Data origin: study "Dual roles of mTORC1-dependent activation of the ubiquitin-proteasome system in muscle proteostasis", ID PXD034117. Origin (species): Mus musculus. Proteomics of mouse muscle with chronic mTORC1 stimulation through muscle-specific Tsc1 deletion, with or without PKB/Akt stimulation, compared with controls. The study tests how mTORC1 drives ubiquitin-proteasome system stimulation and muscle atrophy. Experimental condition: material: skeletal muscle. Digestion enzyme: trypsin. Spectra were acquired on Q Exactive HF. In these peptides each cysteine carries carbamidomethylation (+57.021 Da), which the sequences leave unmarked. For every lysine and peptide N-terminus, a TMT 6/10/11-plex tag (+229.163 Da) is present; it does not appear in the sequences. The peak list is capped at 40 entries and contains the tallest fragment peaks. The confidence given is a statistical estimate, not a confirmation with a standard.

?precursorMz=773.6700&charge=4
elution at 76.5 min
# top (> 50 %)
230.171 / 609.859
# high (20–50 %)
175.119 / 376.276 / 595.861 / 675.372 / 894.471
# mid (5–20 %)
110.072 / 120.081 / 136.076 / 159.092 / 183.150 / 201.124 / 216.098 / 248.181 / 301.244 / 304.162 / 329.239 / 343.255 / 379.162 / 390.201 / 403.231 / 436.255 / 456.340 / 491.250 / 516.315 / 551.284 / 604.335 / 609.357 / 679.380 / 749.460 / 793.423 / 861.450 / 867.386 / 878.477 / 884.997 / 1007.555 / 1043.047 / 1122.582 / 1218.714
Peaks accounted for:
175.119 → y1
304.162 → y2
403.231 → y3
516.315 → y4
679.380 → y5
793.423 → y6
894.471 → y7
1007.555 → y8
1122.582 → y9
390.201 → b1
491.250 → b2
604.335 → b3
675.372 → b4
861.450 → b5
1218.714 → b6
609.859 → b6(2+)
884.997 → b11(2+)
1043.047 → b15(2+)
216.098 → int. TN
379.162 → int. TNY
436.255 → int. PPLQ
551.284 → int. PPLQD
136.076 → immonium Y
159.092 → immonium W
230.171 → whole tag
Best match: CTLAWKPPLQDGGSDITNYIVER
Estimated confidence: 90%
PTMs: only the fixed ones
Formula: C132[13C]8H221N33[15N]2O41S
Theoretical neutral mass: 3090.6214 Da
Mass error: +9.5 ppm
Explained intensity: 73%
Cleavages seen: 16 of 22
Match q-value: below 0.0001
Taxon: Mus musculus
Precursor neutral mass: 3090.651 Da
Order not shown by the fragments: P7-D11, G12-S14